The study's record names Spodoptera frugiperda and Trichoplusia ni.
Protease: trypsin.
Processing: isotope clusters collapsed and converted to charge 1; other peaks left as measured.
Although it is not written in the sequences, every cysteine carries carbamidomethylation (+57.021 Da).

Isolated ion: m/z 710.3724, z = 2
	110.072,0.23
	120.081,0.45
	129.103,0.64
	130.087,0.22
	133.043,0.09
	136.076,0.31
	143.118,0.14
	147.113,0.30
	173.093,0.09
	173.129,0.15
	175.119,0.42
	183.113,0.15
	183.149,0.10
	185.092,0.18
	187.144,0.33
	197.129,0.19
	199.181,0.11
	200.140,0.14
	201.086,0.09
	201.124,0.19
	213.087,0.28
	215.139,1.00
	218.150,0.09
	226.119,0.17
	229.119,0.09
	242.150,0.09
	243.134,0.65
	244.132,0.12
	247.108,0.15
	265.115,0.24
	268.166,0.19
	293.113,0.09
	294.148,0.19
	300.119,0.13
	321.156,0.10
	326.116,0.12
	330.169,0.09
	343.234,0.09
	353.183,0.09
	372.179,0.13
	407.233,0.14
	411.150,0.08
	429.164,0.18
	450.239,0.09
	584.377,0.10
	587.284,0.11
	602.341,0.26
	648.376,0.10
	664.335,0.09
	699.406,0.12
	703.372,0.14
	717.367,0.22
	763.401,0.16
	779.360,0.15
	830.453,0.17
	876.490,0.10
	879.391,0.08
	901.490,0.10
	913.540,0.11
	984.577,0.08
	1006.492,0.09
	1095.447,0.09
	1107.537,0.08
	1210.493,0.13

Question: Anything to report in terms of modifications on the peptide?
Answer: Yes, specifically oxidation on M11.

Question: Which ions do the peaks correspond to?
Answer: y1 +K (147.113), y2 +M(ox) (294.148), y3 +L (407.233), y5 +LQ (648.376), y6 +D (763.401), y7 +L (876.490), b2 +LE (243.134), b3 +E (372.179), y1-H2O (129.103), y1-NH3 (130.087), y3-CH4SO (343.234), y5-CH4SO (584.377), y6-CH4SO (699.406), y8-CH4SO (913.540), y9-CH4SO (984.577), a2 (215.139), internal TLD (330.169)

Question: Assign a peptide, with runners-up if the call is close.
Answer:
1. LEEATLDLQLM(ox)K 99%

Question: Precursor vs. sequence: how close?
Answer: m/z calculated: 710.3736. Resulting error: -1.7 ppm.

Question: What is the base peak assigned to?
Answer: m/z 215.139 represents a2, namely the first 2 residues (LE), charge 1+, minus CO.